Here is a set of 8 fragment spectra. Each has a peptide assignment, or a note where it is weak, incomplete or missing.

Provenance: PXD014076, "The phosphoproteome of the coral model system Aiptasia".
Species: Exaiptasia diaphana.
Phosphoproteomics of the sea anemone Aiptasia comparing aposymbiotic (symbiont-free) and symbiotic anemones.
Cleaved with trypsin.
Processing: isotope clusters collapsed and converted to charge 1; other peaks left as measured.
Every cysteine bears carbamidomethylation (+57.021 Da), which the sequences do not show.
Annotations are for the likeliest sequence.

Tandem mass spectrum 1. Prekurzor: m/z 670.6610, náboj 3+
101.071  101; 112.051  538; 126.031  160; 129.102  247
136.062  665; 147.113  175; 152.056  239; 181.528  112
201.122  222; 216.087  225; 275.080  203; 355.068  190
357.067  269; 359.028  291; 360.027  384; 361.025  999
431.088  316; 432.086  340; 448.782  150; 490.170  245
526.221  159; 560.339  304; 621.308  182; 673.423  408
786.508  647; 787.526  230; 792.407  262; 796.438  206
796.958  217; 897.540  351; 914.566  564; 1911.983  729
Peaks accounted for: y1 at 147.113, y5 at 560.339, y6 at 673.423, y7 at 786.508, y8 at 914.566, y1-H2O at 129.102, y8-NH3 at 897.540, y8-H2O 2+ at 448.782, b8-H2O 2+ at 490.170, imm(Q) at 101.071
Leading candidate: S[Phospho]DSFHQQSVQLLDAVKK
Reliability: 50%
Runners-up: SDS[Phospho]FHQQSVQLLDAVKK 20%; SDSFHQQS[Phospho]VQLLDAVKK 20%
Protein's organism: Exaiptasia diaphana

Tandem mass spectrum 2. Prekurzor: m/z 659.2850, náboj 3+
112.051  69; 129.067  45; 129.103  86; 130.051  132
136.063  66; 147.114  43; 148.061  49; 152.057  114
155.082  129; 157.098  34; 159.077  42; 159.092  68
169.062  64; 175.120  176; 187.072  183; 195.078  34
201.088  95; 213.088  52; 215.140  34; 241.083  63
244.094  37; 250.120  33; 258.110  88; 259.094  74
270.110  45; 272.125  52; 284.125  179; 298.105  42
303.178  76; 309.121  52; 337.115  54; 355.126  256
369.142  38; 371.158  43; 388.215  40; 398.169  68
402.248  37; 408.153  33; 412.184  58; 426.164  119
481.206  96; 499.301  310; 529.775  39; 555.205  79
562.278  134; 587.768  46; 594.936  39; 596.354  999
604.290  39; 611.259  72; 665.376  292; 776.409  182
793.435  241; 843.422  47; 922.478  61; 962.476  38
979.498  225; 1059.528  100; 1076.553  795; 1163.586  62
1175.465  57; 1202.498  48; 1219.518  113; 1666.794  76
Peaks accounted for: y1 at 175.120, y2 at 303.178, y3 at 402.248, y4 at 499.301, y5 at 596.354, y10 2+ at 587.768, b2 at 187.072, y6-H3PO4 at 665.376, y7-H3PO4 at 793.435, y8-H3PO4 at 922.478, y9-H3PO4 at 979.498, y10-H3PO4 at 1076.553, y11-H3PO4 at 1163.586, b2-H2O at 169.062, b3-H2O at 298.105, b4-H2O at 355.126, b5-H2O at 426.164, b6-H2O at 555.205, a2 at 159.077, int(GA) at 129.067, int(PG) at 155.082, int(AE) at 201.088, int(GEG) at 244.094, int(EQ) at 258.110, int(AEA) at 272.125, int(PGE) at 284.125, int(SPGE) at 371.158, int(PGEQ) at 412.184
Leading candidate: EGEGAEAASPGEQS[Phospho]PPVQR
Reliability: 99%

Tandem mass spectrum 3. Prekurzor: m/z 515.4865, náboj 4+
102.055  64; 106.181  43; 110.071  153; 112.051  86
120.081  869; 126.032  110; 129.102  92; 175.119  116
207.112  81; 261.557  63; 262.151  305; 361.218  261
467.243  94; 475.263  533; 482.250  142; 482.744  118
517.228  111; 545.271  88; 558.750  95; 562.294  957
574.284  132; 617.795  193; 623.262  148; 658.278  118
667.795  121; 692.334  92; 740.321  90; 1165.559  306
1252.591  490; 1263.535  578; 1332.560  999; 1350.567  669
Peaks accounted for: y1 at 175.119, y2 at 262.151, y3 at 361.218, y4 at 475.263, y5 at 562.294, b8 2+ at 517.228, b10 at 1263.535, b11 at 1350.567, y5-NH3 at 545.271, y6-NH3 at 692.334, b9-H2O 2+ at 558.750, b10-H3PO4 at 1165.559, b10-H2O 2+ at 623.262, b11-H3PO4 at 1252.591, b11-H2O at 1332.560, b12-H2O 2+ at 740.321, imm(E) at 102.055, imm(H) at 110.071, imm(F) at 120.081
Leading candidate: HKS[Phospho]TDRLDTESFSNVSR
Reliability: 70%
Runners-up: HKST[Phospho]DRLDTESFSNVSR 20%
Protein's organism: Exaiptasia diaphana

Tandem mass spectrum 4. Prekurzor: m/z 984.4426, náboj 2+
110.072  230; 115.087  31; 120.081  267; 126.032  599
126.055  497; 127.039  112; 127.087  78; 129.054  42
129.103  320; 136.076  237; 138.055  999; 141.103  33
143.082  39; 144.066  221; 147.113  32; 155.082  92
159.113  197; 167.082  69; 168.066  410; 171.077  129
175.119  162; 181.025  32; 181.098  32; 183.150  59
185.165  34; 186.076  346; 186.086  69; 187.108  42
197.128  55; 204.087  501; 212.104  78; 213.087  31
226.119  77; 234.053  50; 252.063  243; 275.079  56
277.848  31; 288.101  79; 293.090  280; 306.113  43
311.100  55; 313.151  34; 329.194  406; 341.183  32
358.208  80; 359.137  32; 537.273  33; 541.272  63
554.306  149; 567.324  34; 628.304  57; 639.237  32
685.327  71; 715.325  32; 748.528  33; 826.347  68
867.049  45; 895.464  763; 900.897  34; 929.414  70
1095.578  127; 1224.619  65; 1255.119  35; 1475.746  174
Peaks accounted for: y1 at 175.119, y3 at 329.194, y5 at 541.272, y6 at 628.304, y7 at 685.327, y9 at 895.464, y11 at 1095.578, y12 at 1224.619, b3 at 306.113, b2-CH4SO at 155.082, b3-H2O at 288.101, b4-CH4SO at 313.151, b4-H2O at 359.137
Leading candidate: AM[Oxidation]SASS[Phospho]LESLPLGSPDGPR
Reliability: 65%
Runners-up: AM[Oxidation]SAS[Phospho]SLESLPLGSPDGPR 30%
Protein's organism: Exaiptasia diaphana

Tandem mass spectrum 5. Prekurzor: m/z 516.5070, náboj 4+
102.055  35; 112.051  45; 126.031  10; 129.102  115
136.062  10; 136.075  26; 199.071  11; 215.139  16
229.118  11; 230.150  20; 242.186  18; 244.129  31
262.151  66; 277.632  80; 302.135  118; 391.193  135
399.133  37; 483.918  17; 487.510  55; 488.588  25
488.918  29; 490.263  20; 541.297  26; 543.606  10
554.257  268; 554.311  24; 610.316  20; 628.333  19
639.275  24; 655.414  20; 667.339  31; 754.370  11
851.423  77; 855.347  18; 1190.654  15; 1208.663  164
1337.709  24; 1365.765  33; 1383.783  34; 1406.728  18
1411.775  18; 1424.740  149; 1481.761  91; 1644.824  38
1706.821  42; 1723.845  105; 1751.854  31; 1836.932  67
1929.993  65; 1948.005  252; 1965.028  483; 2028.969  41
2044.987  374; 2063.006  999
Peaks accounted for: y2 at 262.151, y3 at 391.193, y4 at 554.257, y4 2+ at 277.632, y5 at 667.339, y6 at 754.370, y7 at 851.423, y8 2+ at 490.263, y9 2+ at 554.311, y10 at 1208.663, y11 at 1337.709, y12 at 1424.740, b2 at 242.186, b5 at 639.275, b7 at 855.347, y10-H2O at 1190.654, y12-H2O at 1406.728, y15-H3PO4 at 1723.845, y16-H3PO4 at 1836.932, b5-H3PO4 at 541.297, b6-H3PO4 at 628.333, b13-H3PO4 at 1411.775, precursor at 2063.006, imm(E) at 102.055, imm(Y) at 136.075
Leading candidate: KIS[Phospho]TESETKKPSIYESR
Reliability: 80%
Runners-up: KIST[Phospho]ESETKKPSIYESR 20%

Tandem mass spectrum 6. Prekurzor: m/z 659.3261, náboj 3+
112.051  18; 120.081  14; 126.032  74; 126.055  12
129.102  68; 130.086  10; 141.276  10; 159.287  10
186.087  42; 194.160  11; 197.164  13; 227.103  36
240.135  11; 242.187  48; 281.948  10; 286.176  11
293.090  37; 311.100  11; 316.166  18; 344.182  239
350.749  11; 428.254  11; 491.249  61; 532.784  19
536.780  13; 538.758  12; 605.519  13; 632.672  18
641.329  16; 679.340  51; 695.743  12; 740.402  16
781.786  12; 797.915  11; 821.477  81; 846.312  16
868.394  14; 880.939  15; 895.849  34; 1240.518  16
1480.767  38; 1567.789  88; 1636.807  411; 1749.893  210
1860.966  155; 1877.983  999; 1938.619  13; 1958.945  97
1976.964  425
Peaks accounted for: y6 at 821.477, y8 2+ at 532.784, y12 at 1480.767, y13 at 1567.789, b2 at 242.187, y14-H3PO4 at 1636.807, y15-H3PO4 at 1749.893, imm(F) at 120.081
Leading candidate: KLS[Phospho]SSISEQDFFVRPR
Reliability: 65%
Runners-up: KLSS[Phospho]SISEQDFFVRPR 15%; KLSSS[Phospho]ISEQDFFVRPR 5%; something else 15%

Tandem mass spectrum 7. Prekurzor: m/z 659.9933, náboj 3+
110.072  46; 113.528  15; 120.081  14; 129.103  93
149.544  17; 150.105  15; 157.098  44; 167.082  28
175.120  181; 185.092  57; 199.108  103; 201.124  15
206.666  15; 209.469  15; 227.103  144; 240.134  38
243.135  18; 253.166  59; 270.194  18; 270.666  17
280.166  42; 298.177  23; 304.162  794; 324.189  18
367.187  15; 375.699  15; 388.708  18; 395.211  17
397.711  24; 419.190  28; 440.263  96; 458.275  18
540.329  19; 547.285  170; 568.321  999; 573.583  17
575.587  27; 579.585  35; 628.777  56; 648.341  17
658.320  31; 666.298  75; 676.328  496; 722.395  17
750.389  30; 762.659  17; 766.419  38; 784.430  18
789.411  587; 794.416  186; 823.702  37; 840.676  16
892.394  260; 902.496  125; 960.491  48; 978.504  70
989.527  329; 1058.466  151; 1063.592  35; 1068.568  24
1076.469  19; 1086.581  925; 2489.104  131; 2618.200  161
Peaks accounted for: y1 at 175.120, y2 at 304.162, y3 at 419.190, y4 at 547.285, y5 at 676.328, y6 at 789.411, y6 2+ at 395.211, y7 at 902.496, y8 at 989.527, y9 at 1086.581, b2 at 270.194, b5 at 666.298, b7 at 892.394, b9 at 1076.469, y5-H2O at 658.320, y9-H2O at 1068.568, b2-NH3 at 253.166, b4-H3PO4 at 440.263, b5-H3PO4 at 568.321, b7-H3PO4 at 794.416, b7-H3PO4 2+ at 397.711, b9-H3PO4 at 978.504, b9-H2O at 1058.466, int(PS-CO) at 157.098, int(PS-H2O) at 167.082, int(PS) at 185.092, int(PE-CO) at 199.108, int(SI) at 201.124, int(PE) at 227.103, int(IE) at 243.135, int(PSI-H2O) at 280.166, int(PSI) at 298.177
Leading candidate: IRTS[Phospho]QPEPSIIEKDER
Reliability: 75%
Runners-up: IRT[Phospho]SQPEPSIIEKDER 25%
Protein's organism: Exaiptasia diaphana

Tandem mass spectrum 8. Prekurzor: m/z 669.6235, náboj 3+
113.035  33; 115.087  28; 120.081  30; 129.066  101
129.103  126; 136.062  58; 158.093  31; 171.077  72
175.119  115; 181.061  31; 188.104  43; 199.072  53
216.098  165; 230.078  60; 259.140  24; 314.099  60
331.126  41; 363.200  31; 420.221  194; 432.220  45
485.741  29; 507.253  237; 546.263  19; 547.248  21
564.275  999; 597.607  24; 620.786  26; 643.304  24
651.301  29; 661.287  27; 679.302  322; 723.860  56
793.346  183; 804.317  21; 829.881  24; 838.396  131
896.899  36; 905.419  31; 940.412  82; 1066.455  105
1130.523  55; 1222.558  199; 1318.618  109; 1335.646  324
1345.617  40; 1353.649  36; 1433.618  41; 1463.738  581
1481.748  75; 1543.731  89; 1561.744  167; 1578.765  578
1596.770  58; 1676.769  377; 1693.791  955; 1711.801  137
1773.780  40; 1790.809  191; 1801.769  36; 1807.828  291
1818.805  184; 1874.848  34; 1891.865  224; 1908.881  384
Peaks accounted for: y1 at 175.119, y3 at 363.200, y4 at 420.221, y5 at 507.253, y6 at 564.275, y7 at 679.302, y8 at 793.346, y9 at 940.412, y13 at 1433.618, b2 at 216.098, b3 at 331.126, y1-NH3 at 158.093, y2-NH3 at 259.140, y6-H2O at 546.263, y6-NH3 at 547.248, y7-H2O at 661.287, y11-H3PO4 at 1066.455, y12-H3PO4 at 1222.558, y13-H3PO4 at 1335.646, y14-H3PO4 at 1463.738, y15-H3PO4 at 1578.765, y16-H3PO4 at 1693.791, y17-H3PO4 at 1807.828, b2-NH3 at 199.072, b3-NH3 at 314.099, b12-H3PO4 at 1345.617, a2 at 188.104, int(ND) at 230.078, imm(F) at 120.081
Leading candidate: TNDDKLRGS[Phospho]FNDGSGSTR
Reliability: 99%